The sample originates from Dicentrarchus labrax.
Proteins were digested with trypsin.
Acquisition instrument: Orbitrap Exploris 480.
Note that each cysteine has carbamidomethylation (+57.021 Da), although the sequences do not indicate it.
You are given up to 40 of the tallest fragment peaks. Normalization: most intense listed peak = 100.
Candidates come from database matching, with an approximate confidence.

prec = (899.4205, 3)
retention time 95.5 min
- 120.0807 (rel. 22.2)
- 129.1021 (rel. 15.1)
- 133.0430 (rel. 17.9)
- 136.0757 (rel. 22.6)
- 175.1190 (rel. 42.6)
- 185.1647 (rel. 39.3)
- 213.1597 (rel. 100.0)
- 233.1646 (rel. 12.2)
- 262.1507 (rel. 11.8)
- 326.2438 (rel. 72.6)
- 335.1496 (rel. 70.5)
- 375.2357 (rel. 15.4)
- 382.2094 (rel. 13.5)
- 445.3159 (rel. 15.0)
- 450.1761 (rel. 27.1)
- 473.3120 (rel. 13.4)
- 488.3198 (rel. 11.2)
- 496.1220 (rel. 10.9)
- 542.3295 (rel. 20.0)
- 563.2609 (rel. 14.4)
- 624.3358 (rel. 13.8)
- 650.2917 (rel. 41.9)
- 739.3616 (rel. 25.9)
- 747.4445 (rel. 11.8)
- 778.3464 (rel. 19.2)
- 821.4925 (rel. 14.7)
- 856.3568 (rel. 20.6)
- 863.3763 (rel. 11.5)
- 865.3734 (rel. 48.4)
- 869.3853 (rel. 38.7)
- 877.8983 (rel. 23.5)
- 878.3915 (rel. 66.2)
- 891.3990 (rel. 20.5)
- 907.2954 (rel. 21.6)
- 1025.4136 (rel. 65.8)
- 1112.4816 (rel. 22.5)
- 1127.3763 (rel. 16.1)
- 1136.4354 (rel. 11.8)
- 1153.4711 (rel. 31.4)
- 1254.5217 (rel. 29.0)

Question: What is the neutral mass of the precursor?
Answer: Mass (neutral) 2695.240 Da, computed as (m/z − 1.00728) × 3.

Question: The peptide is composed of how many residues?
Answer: Number of residues: 23.

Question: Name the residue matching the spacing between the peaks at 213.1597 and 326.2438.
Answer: The step is 113.0841; leucine or isoleucine (L/I) has residue mass 113.0841 and matches it.

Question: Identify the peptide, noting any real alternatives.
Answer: VLLFPGLNLEDCATQCSQSLDCR
Confidence: 99%

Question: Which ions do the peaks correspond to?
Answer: 120.0807: Imm-F | 133.0430: Imm-C(cam) | 175.1190: y1 | 185.1647: a2 | 213.1597: b2 | 326.2438: b3 | 335.1496: y2 | 382.2094: int. PGLN | 445.3159: a4 | 450.1761: y3 | 473.3120: b4 | 563.2609: y4 | 624.3358: int. PGLNLE | 650.2917: y5 | 778.3464: y6 | 1025.4136: y8 | 1112.4816: y19^2 | 1136.4354: y9-17 | 1153.4711: y9 | 1254.5217: y10